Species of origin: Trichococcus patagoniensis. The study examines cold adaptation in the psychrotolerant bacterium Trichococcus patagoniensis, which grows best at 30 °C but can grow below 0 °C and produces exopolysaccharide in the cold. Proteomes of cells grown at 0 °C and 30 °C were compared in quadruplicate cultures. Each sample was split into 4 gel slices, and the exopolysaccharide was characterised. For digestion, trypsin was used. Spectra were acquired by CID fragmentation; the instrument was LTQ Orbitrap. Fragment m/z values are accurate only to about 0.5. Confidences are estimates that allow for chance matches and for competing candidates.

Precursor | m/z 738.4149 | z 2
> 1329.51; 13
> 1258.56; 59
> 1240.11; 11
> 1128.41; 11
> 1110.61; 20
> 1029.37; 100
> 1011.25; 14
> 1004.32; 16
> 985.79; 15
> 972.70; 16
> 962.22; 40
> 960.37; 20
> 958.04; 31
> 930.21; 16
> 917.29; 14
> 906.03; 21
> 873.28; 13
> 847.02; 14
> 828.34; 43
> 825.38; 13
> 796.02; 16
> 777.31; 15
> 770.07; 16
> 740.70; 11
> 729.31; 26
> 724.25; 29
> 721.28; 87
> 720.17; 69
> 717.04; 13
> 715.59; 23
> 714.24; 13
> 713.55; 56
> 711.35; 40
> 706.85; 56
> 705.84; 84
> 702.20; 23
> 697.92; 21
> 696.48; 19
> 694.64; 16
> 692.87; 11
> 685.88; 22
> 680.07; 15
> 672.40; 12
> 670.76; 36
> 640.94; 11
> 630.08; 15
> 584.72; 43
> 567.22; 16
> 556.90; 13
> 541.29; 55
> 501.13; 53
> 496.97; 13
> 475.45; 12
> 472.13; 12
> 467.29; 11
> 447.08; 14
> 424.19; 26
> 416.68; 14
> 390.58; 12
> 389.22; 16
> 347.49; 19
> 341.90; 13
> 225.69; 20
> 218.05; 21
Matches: {"LSFVGGSTGEPLIAK": "confident"}
Elemental formula: C67H110N16O21
Calculated monoisotopic mass: 1474.8031 Da
Error: +8.2 ppm
Explained intensity: 22%
Bonds covered: 6 of 14
Protein match: D-methionine transport system ATP-binding protein (C8U37_11721, A0A2T5IF30)
Position in protein: 273-287
Protein's organism: Trichococcus patagoniensis
Precursor neutral mass: 1474.815 Da
Order not shown by the fragments: L1-F3, G5-S7, T8-E10, P11-I13
Assignments:
mz,ion
218.05,y2
447.08,b4
541.29,y5
729.31,parent-H2O 2+
828.34,y8
917.29,b10-H2O
1029.37,y11
1128.41,y12
1258.56,b13
1329.51,b14